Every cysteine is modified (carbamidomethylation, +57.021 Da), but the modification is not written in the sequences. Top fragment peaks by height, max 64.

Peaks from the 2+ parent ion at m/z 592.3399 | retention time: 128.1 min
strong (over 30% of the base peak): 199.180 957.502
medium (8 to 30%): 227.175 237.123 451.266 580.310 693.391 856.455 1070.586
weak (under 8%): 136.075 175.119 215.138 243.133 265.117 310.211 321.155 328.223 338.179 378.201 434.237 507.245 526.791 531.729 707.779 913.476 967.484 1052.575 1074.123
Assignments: 175.119 is y_1 +R, 338.179 is y_2 +Y, 451.266 is y_3 +L, 580.310 is y_4 +E, 693.391 is y_5 +L, 856.455 is y_6 +Y, 957.502 is y_7 +T, 1070.586 is y_8 +I, 227.175 is b_2 +II, 328.223 is b_3 +T, 321.155 is y_2-NH3, 434.237 is y_3-NH3, 1052.575 is y_8-H2O, 526.791 is y_8-H2O^2, 310.211 is b_3-H2O, 199.180 is a_2, 215.138 is int(IT), 237.123 is int(TY-CO), 243.133 is int(LE), 265.117 is int(TY), 378.201 is int(ITY), 507.245 is int(TYLE), 136.075 is imm(Y)
Peptide candidates: {"IITYLELYR": "99%"}
Mods: none
Molecular formula: C57H90N12O15
Precursor error: +0.3 ppm
Bonds covered: 8 of 8
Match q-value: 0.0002

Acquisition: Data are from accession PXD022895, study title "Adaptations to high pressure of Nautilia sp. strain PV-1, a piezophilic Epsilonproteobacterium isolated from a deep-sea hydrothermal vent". Source organism: Nautilia sp. PV-1. Cells lysed in Laemmli buffer with sonication and urea, SDS-PAGE gel bands trypsin-digested, peptides desalted on a precolumn and separated on a 75 µm nano column; label-free spectral counting on Q Exactive HF with nanoelectrospray. Conditions of this sample: strain: PV-1; material: cells; genome: NZ_CP026530. Protease used: trypsin. The instrument was Q Exactive HF.